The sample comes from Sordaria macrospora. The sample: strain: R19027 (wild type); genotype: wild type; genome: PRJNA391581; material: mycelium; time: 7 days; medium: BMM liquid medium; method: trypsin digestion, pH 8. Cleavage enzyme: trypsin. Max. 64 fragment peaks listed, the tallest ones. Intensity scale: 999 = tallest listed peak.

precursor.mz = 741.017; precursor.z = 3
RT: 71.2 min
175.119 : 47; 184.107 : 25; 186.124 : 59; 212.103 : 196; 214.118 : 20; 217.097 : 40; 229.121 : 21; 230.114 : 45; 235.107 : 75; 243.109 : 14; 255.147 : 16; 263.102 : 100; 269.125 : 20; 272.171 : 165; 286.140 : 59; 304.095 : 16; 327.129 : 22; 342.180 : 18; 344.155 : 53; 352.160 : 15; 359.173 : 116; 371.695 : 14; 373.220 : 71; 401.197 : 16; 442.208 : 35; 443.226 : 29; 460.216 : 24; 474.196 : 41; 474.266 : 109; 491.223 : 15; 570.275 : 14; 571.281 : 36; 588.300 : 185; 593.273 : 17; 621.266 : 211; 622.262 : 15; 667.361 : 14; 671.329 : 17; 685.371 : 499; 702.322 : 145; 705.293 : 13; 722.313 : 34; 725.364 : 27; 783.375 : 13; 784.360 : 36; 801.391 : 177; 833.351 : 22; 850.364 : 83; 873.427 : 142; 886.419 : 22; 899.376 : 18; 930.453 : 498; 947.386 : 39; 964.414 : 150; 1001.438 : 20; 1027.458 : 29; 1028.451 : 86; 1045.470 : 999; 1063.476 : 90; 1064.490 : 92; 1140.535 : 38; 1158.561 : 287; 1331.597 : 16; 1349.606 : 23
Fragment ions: y1 (175.119); internal PN-CO (184.107); internal NV-CO (186.124); internal PN (212.103); internal NV (214.118); y4-NH3++ (229.121); internal TQ (230.114); a2 (235.107); internal QN (243.109); y2-NH3 (255.147); b2 (263.102); internal GPN (269.125); y2 (272.171); internal IDG (286.140); internal DGM (304.095); internal DPN (327.129); internal TQN (344.155); internal PNF (359.173); y7++ (371.695); y3 (373.220); internal TQNV (443.226); internal PNFT (460.216); b4 (474.196); y4 (474.266); internal NFTQ (491.223); y5-NH3 (571.281); a5 (593.273); b5 (621.266); internal PNFTQN (702.322); b6-NH3 (705.293); b6 (722.313); y7-NH3 (725.364); b7-NH3 (833.351); b7 (850.364); y8 (873.427); y9 (930.453); b8-NH3 (947.386); b8 (964.414); y10-H2O (1027.458); y10-NH3 (1028.451); y10 (1045.470); b9 (1063.476); y11-H2O (1140.535); y11 (1158.561); b12-NH3 (1331.597)
ID: FDPNFTQNVIDGMGPNTTPR (very high, 99%)
Chemical formula: C96H145N27O32S | Monoisotopic mass: 2220.0270 Da | Share of listed intensity explained: 77% | Cleavages seen: 15 of 19 | From protein: Catechol dioxygenase (SMACR_00655, A0A8S8ZV27) | Location: 6-25 | Organism: Sordaria macrospora